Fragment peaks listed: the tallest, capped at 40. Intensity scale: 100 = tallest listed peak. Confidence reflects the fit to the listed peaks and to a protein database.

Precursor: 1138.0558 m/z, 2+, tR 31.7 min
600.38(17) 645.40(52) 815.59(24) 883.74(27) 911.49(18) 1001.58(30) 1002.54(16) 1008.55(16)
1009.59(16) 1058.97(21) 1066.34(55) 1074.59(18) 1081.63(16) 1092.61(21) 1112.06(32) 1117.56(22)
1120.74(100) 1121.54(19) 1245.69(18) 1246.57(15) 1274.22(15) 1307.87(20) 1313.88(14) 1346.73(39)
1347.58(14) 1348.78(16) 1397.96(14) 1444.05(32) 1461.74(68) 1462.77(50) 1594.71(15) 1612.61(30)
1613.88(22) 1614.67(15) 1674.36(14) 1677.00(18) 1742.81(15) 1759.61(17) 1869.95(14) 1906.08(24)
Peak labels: 645.40 [y(5)], 815.59 [y(7)], 1001.58 [y(9)], 1245.69 [y(11)], 1346.73 [y(12)], 1461.74 [y(13)], 1081.63 [y(19)^2], 600.38 [b(5)], 1008.55 [y(18)-H2O^2], 911.49 [b(8)-H2O], 1613.88 [b(15)-NH3], 1869.95 [b(17)-NH3], 1246.57 [y(11) 13C], 1347.58 [y(12) 13C], 1462.77 [y(13) 13C]
Likeliest peptide: LQEQTTLDTEDGEGLQQTLR - fairly high
Elemental formula: C93H155N27O39 | Theoretical neutral mass: 2274.0975 Da | Bond coverage: 8 of 19 | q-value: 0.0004 | Protein's organism: Rattus norvegicus | Observed mass: 2274.097 Da | Residues the ladder does not order: Q2-T5, T6-L7, E10-D11, G12-E13, G14-L15, Q16-R20

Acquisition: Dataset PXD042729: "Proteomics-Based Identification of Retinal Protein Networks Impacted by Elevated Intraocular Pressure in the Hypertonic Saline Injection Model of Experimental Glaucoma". The origin of the sample is Rattus norvegicus. The proteins underwent trypsin digestion. Instrument: LTQ Orbitrap Velos. Fragment tolerance: 0.5 m/z.